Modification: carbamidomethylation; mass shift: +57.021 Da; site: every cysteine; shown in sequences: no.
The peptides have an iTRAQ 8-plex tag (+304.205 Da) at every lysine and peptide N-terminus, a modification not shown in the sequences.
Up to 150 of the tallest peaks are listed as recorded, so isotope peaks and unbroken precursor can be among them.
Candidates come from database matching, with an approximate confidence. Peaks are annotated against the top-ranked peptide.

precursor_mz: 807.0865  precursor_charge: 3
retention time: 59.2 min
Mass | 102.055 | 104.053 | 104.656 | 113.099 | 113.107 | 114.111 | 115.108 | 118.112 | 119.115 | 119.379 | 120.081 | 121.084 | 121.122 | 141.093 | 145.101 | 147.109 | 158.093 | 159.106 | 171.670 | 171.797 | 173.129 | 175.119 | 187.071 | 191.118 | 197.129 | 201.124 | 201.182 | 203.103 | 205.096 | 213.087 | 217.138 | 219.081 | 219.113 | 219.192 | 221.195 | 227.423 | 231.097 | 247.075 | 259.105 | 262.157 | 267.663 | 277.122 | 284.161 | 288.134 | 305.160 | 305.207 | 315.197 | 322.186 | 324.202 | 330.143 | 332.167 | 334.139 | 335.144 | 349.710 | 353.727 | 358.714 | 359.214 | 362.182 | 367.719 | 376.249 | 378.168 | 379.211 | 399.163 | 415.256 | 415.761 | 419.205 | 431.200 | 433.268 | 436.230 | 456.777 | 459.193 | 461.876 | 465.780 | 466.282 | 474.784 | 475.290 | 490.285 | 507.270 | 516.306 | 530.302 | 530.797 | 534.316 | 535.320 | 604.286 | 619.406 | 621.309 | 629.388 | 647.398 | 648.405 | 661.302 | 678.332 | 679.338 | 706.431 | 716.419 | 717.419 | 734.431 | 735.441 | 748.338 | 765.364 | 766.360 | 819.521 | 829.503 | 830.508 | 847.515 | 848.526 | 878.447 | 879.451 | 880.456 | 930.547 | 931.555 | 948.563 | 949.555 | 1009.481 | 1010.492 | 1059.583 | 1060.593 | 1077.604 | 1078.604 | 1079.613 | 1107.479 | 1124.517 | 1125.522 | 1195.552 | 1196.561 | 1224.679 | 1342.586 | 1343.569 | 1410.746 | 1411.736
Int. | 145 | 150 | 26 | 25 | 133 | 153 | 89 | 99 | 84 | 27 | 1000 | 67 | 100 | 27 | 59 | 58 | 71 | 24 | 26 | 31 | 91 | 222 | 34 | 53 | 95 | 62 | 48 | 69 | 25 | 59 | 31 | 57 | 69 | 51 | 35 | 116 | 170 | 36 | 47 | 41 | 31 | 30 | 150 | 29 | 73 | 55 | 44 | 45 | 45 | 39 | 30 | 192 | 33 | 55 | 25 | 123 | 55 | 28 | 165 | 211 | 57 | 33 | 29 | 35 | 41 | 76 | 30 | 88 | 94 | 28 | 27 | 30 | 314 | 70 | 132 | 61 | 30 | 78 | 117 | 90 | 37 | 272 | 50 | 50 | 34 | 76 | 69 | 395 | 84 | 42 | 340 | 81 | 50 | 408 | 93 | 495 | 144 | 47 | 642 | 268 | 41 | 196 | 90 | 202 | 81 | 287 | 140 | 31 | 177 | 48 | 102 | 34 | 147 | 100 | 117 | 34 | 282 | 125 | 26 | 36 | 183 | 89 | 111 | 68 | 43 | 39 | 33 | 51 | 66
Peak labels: 175.119 is y1, 322.186 is y2, 379.211 is y3, 436.230 is y4, 507.270 is y5, 621.309 is y6, 678.332 is y7, 765.364 is y8, 878.447 is y9, 1009.481 is y10, 1124.517 is y11, 1195.552 is y12, 376.249 is b1, 433.268 is b2, 534.316 is b3, 647.398 is b4, 734.431 is b5, 847.515 is b6, 948.563 is b7, 1077.604 is b8, 1224.679 is b9, 1410.746 is b11, 158.093 is y1-NH3, 305.160 is y2-NH3, 362.182 is y3-NH3, 419.205 is y4-NH3, 604.286 is y6-NH3, 661.302 is y7-NH3, 748.338 is y8-NH3, 1107.479 is y11-NH3, 415.256 is b2-H2O, 516.306 is b3-H2O, 629.388 is b4-H2O, 716.419 is b5-H2O, 829.503 is b6-H2O, 930.547 is b7-H2O, 1059.583 is b8-H2O, 619.406 is a4, 819.521 is a6, 173.129 is internal LS-CO, 187.071 is internal AD, 191.118 is internal FA-CO, 201.124 is internal LS, 203.103 is internal TE-CO, 205.096 is internal GF, 213.087 is internal TE-H2O, 219.081 is internal DM-CO, 219.113 is internal FA, 231.097 is internal TE, 247.075 is internal DM, 259.105 is internal SGN, 334.139 is internal FAD, 378.168 is internal TEF, 102.055 is imm. E, 104.053 is imm. M, 113.107 is tag reporter, 114.111 is tag reporter, 115.108 is tag reporter, 118.112 is tag reporter, 119.115 is tag reporter, 121.122 is tag reporter, 335.144 is internal FAD isotope, 535.320 is b3 isotope, 648.405 is b4 isotope, 679.338 is y7 isotope, 717.419 is b5-H2O isotope, 735.441 is b5 isotope, 766.360 is y8 isotope, 830.508 is b6-H2O isotope, 879.451 is y9 isotope, 880.456 is y9 2nd isotope, 931.555 is b7-H2O isotope, 1010.492 is y10 isotope, 1060.593 is b8-H2O isotope, 1078.604 is b8 isotope, 1079.613 is b8 2nd isotope, 1125.522 is y11 isotope, 1196.561 is y12 isotope
Putative peptide: AGTLSITEFADMLSGNAGGFR
P(correct): 0.90
Modified residues: only the fixed ones
Molecular formula: C98[13C]7H167N28[15N]O34S
Monoisotopic mass: 2418.2156 Da
Bond coverage: 20 of 20
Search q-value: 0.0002
Neutral mass: 2418.238 Da

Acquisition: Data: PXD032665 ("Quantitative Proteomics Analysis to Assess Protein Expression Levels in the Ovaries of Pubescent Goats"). Species: Capra hircus. Sample details: strain: Anhui white goat; material: ovary; itraq mix: prepubertal and pubertal ovaries. The sample was digested using trypsin. Measured on Q Exactive HF.